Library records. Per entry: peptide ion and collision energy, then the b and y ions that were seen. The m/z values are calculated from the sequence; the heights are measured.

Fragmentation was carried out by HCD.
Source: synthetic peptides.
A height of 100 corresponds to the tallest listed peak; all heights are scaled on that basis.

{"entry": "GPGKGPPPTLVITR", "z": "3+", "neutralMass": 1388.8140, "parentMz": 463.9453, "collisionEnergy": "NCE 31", "mz": [155.081, 175.119, 212.103, 244.663, 247.640, 276.167, 296.166, 340.198, 344.692, 389.251, 395.216, 397.219, 400.255, 448.782, 451.758, 488.319, 494.272, 497.308, 591.325, 601.403, 618.377, 702.451, 789.425, 799.504, 896.556, 902.509, 1050.631], "intensity": [28.00, 18.99, 4.00, 1.00, 30.00, 18.01, 62.99, 12.00, 16.00, 74.02, 6.00, 12.00, 4.00, 5.00, 3.00, 100.00, 36.01, 4.00, 14.00, 49.00, 5.00, 42.99, 18.99, 40.99, 7.00, 10.00, 3.00], "annotation": ["b2", "y1", "b3", "y4++", "b6++", "y2", "b7++", "b4", "b8++", "y3", "b9++", "b5", "y7++", "y8++", "b10++", "y4", "b6", "y9++", "b7", "y5", "y12++", "y6", "b9", "y7", "y8", "b10", "y10"]}

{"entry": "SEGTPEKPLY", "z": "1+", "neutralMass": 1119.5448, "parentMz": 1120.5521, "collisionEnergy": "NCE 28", "mz": [217.082, 274.103, 375.151, 392.218, 472.204, 520.313, 601.246, 649.356, 729.341, 746.408, 826.394, 847.456, 904.477, 939.478, 1033.520], "intensity": [6.00, 3.00, 23.00, 30.00, 6.00, 50.00, 35.01, 2.00, 66.99, 100.00, 18.01, 8.00, 25.00, 39.99, 3.00], "annotation": ["b2", "b3", "b4", "y3", "b5", "y4", "b6", "y5", "b7", "y6", "b8", "y7", "y8", "b9", "y9"]}

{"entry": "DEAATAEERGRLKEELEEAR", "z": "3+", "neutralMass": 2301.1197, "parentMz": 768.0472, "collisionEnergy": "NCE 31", "mz": [175.119, 245.077, 246.156, 316.114, 375.199, 387.151, 593.776, 617.325, 665.360, 714.365, 743.410, 746.368, 843.408, 899.950, 958.495, 964.471, 1028.993, 1064.511, 1116.589], "intensity": [32.20, 27.13, 100.00, 27.13, 11.87, 10.17, 15.26, 8.47, 8.47, 6.78, 18.65, 13.57, 8.47, 11.87, 10.17, 20.34, 84.77, 13.57, 8.47], "annotation": ["y1", "b2", "y2", "b3", "y3", "b4", "b11++", "y5", "y11++", "b13++", "y12++", "y6", "b15++", "b16++", "y16++", "b17++", "b18++", "b19++", "y9"]}

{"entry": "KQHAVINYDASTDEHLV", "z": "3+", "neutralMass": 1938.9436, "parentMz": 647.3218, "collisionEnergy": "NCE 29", "mz": [118.086, 231.170, 282.666, 339.208, 368.229, 394.220, 396.230, 465.257, 477.761, 497.272, 535.275, 564.325, 570.793, 612.299, 614.309, 677.409, 713.346, 786.868, 791.452, 800.378, 842.402, 855.398, 871.416, 911.940, 986.443, 1149.506, 1263.549], "intensity": [32.20, 13.57, 22.04, 38.99, 25.43, 16.95, 72.89, 27.13, 49.17, 28.83, 93.21, 88.16, 27.13, 33.90, 13.57, 54.26, 50.87, 13.57, 100.00, 84.77, 10.17, 25.43, 86.42, 8.47, 57.66, 15.26, 10.17], "annotation": ["y1", "y2", "b5++", "b6++", "y3", "b3", "b7++", "b4", "b8++", "y4", "b9++", "b5", "b10++", "y5", "b11++", "b6", "y6", "b14++", "b7", "y7", "y15++", "b15++", "y8", "b16++", "y9", "y10", "y11"]}

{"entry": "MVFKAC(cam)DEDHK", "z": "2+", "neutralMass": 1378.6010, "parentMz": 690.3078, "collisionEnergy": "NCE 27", "mz": [147.113, 231.116, 284.172, 378.185, 399.199, 501.719, 506.280, 528.241, 575.253, 577.317, 617.255, 624.788, 803.299, 852.374, 874.336, 1002.431, 1096.444, 1149.499, 1233.503, 1248.568], "intensity": [20.00, 48.00, 87.99, 22.00, 9.00, 21.00, 11.00, 22.00, 100.00, 18.99, 20.00, 22.00, 23.00, 18.01, 91.02, 46.00, 56.98, 52.00, 16.00, 11.00], "annotation": ["y1", "b2", "y2", "b3", "y3", "y8++", "b4", "y4", "y9++", "b5", "b10++", "y10++", "y6", "b7", "y7", "y8", "b9", "y9", "b10", "y10"]}

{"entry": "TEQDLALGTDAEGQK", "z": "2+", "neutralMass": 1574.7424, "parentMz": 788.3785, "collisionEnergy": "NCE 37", "mz": [147.113, 231.098, 275.171, 332.193, 359.156, 461.235, 474.183, 532.273, 587.267, 647.299, 658.304, 748.347, 771.388, 805.369, 918.453, 989.490, 1102.574, 1217.601, 1345.659], "intensity": [21.00, 62.01, 8.00, 81.98, 20.00, 35.01, 50.98, 54.00, 11.00, 23.00, 10.00, 20.00, 2.00, 100.00, 58.98, 45.00, 14.00, 10.00, 1.00], "annotation": ["y1", "b2", "y2", "y3", "b3", "y4", "b4", "y5", "b5", "y6", "b6", "y7", "b7", "y8", "y9", "y10", "y11", "y12", "y13"]}

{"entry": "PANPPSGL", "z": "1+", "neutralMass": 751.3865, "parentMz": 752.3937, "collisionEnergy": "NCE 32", "mz": [169.097, 283.140, 373.208, 380.193, 470.261, 477.246, 584.304, 621.299], "intensity": [2.00, 10.00, 12.00, 7.00, 100.00, 2.00, 6.00, 2.00], "annotation": ["b2", "b3", "y4", "b4", "y5", "b5", "y6", "b7"]}

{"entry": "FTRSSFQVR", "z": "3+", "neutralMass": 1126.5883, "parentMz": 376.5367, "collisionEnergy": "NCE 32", "mz": [175.119, 249.123, 274.187, 290.148, 402.246, 405.224, 440.243, 490.767, 492.257, 549.314, 579.289, 636.346, 723.378, 726.357], "intensity": [38.99, 2.00, 30.00, 1.00, 40.99, 5.00, 16.00, 100.00, 3.00, 10.00, 22.00, 5.00, 13.00, 4.00], "annotation": ["y1", "b2", "y2", "b5++", "y3", "b3", "y7++", "y8++", "b4", "y4", "b5", "y5", "y6", "b6"]}

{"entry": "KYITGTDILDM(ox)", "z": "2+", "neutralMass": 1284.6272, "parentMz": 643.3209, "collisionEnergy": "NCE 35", "mz": [166.053, 281.080, 292.166, 394.164, 405.250, 506.297, 563.319, 664.366, 779.393, 892.477, 1005.562, 1120.589], "intensity": [89.99, 100.00, 4.00, 16.00, 16.00, 7.00, 3.00, 4.00, 24.00, 18.99, 7.00, 7.00], "annotation": ["y1", "y2", "b2", "y3", "b3", "b4", "b5", "b6", "b7", "b8", "b9", "b10"]}

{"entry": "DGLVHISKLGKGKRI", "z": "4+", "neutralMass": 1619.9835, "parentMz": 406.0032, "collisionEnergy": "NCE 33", "mz": [173.056, 237.163, 286.140, 288.203, 301.211, 329.554, 329.722, 367.249, 386.264, 412.935, 416.298, 445.958, 450.311, 473.319, 483.652, 493.827, 502.659, 550.369, 601.414, 618.899, 658.436, 668.433, 771.520, 899.615, 986.647, 1099.731], "intensity": [5.00, 2.00, 2.00, 2.00, 3.00, 2.00, 16.00, 2.00, 17.00, 100.00, 2.00, 48.00, 7.00, 21.00, 6.00, 37.99, 14.00, 46.00, 4.00, 23.00, 20.00, 4.00, 8.00, 1.00, 6.00, 1.00], "annotation": ["b2", "y4++", "b3", "y2", "y5++", "y9+++", "y6++", "y10+++", "y7++", "y11+++", "y3", "y12+++", "y8++", "y4", "y13+++", "y9++", "y14+++", "y10++", "y5", "y11++", "y6", "y12++", "y7", "y8", "y9", "y10"]}

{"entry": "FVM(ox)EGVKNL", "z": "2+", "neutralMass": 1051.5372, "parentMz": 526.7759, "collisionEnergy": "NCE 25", "mz": [132.102, 246.145, 247.144, 374.240, 394.180, 403.707, 404.207, 453.242, 473.308, 523.222, 530.330, 580.244, 659.372, 679.312, 806.408, 807.407, 905.476, 921.450], "intensity": [33.01, 16.00, 41.99, 26.00, 25.00, 35.01, 9.00, 15.00, 5.00, 8.00, 18.99, 9.00, 29.00, 21.00, 100.00, 43.99, 11.00, 18.01], "annotation": ["y1", "y2", "b2", "y3", "b3", "y7++", "b7++", "y8++", "y4", "b4", "y5", "b5", "y6", "b6", "y7", "b7", "y8", "b8"]}

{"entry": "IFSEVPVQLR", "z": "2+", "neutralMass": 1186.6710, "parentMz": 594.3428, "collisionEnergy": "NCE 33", "mz": [175.119, 261.160, 288.203, 306.695, 348.192, 356.229, 416.262, 477.234, 515.330, 612.383, 711.451, 840.494, 927.526, 1074.594], "intensity": [5.00, 24.00, 2.00, 6.00, 6.00, 1.00, 2.00, 4.00, 2.00, 100.00, 20.00, 10.00, 64.99, 9.00], "annotation": ["y1", "b2", "y2", "y5++", "b3", "y6++", "y3", "b4", "y4", "y5", "y6", "y7", "y8", "y9"]}

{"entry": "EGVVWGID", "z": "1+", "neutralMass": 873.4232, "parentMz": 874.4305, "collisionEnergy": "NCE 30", "mz": [187.071, 247.129, 286.140, 304.150, 385.208, 490.230, 571.287, 628.309, 741.393], "intensity": [20.00, 26.00, 100.00, 8.00, 41.99, 56.98, 25.00, 40.99, 9.00], "annotation": ["b2", "y2", "b3", "y3", "b4", "y4", "b5", "b6", "b7"]}